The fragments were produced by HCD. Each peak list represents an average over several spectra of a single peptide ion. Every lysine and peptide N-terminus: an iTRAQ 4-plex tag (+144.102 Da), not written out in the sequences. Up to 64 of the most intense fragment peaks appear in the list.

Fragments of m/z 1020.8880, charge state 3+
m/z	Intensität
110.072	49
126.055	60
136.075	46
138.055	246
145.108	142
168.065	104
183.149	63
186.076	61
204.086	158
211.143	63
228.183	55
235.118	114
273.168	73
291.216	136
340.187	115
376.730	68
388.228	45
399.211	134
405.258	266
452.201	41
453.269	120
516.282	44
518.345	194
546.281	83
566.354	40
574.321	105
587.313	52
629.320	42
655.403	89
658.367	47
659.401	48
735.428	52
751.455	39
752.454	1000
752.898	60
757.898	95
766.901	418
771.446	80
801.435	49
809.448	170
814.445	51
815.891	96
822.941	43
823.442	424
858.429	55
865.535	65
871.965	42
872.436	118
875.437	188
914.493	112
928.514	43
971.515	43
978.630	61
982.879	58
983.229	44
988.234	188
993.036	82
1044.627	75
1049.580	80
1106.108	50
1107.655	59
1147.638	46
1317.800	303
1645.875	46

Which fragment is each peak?
110.072 is imm(H); 145.108 is tag ion; 183.149 is int. IP-CO; 211.143 is int. IP; 235.118 is int. PH; 273.168 is b1; 291.216 is y1; 340.187 is int. PIE; 376.730 is y5^2; 388.228 is y2-NH3; 399.211 is b3-H3PO4; 405.258 is y2; 453.269 is int. IPIE; 518.345 is y3; 546.281 is b4-H3PO4; 566.354 is int. PIELI; 574.321 is b8-H3PO4^2; 655.403 is y4; 659.401 is y10^2; 735.428 is y5-NH3; 752.454 is y5; 766.901 is b12-H3PO4^2; 815.891 is b12^2; 823.442 is b13-H3PO4^2; 865.535 is y6; 871.965 is b14-H3PO4^2; 872.436 is b13^2; 875.437 is b7-H3PO4; 928.514 is b15-H3PO4^2; 978.630 is y7; 988.234 is precursor-H3PO4^3; 993.036 is b16-H3PO4^2; 1044.627 is y16^2; 1049.580 is b17-H3PO4^2; 1106.108 is b18-H3PO4^2; 1107.655 is y8; 1147.638 is b8-H3PO4; 1317.800 is y10; 1645.875 is b13-H3PO4

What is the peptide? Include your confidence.
QGS(ph)FTIDKPSSNIPIELIPHINK
Match confidence: high, 95%